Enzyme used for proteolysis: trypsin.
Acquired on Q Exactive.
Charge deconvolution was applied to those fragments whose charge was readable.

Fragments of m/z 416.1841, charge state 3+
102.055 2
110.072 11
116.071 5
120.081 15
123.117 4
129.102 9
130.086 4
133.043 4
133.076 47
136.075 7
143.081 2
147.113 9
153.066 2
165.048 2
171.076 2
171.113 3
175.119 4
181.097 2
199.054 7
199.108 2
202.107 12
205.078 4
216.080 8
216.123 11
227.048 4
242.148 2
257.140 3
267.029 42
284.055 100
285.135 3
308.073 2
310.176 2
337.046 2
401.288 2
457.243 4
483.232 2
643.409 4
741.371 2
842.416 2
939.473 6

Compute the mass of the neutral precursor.
Subtract 1.00728 from the m/z and multiply the result by 3: 1245.530 Da.

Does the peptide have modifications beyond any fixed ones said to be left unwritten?
Yes, namely carbamidomethylation on C1 and oxidation on M2.

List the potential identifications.
1) C[Carbamidomethyl]M[Oxidation]PTFHFYK | high

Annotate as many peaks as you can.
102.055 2 n/a
110.072 11 imm H
116.071 5 n/a
120.081 15 imm F
123.117 4 n/a
129.102 9 y1-H2O
130.086 4 y1-NH3
133.043 4 a1
133.076 47 n/a
136.075 7 imm Y
143.081 2 n/a
147.113 9 y1
153.066 2 n/a
165.048 2 n/a
171.076 2 n/a
171.113 3 n/a
175.119 4 n/a
181.097 2 n/a
199.054 7 n/a
199.108 2 n/a
202.107 12 n/a
205.078 4 n/a
216.080 8 n/a
216.123 11 n/a
227.048 4 n/a
242.148 2 n/a
257.140 3 n/a
267.029 42 n/a
284.055 100 n/a
285.135 3 n/a
308.073 2 b2
310.176 2 y2
337.046 2 n/a
401.288 2 n/a
457.243 4 y3
483.232 2 n/a
643.409 4 n/a
741.371 2 y5
842.416 2 y6
939.473 6 y7